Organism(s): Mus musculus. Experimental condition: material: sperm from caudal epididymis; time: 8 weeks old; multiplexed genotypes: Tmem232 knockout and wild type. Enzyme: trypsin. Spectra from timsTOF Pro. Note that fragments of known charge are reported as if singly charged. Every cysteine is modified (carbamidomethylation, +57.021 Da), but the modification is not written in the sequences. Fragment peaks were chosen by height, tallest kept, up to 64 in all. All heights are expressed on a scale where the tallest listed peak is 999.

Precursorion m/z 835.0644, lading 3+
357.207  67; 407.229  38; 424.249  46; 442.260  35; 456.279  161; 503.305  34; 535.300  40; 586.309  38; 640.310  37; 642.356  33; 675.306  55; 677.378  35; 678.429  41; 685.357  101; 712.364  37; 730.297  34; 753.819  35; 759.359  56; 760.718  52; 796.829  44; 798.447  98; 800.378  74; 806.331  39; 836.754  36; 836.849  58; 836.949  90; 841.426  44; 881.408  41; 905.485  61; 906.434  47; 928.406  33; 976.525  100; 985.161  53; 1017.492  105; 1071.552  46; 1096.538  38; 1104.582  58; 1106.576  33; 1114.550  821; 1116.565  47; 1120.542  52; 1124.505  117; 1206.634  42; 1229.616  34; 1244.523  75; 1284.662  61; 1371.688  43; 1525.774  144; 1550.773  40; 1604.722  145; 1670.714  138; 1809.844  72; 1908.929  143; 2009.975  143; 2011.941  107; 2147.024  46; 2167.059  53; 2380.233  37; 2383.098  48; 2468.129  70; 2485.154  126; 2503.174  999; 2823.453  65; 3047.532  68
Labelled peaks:
ion	m/z
y7	685.357
y8 +I	798.447
y10 +CI	1071.552
y18	1809.844
y19 +V	1908.929
y20 +T	2009.975
y21 +H	2147.024
b15^2	796.829
p	2503.174
Candidate: NNQHTVEMTLGGGACIIGGDLPAR and a sodium ion in place of a proton (+21.982 Da), position not fixed by the fragments, low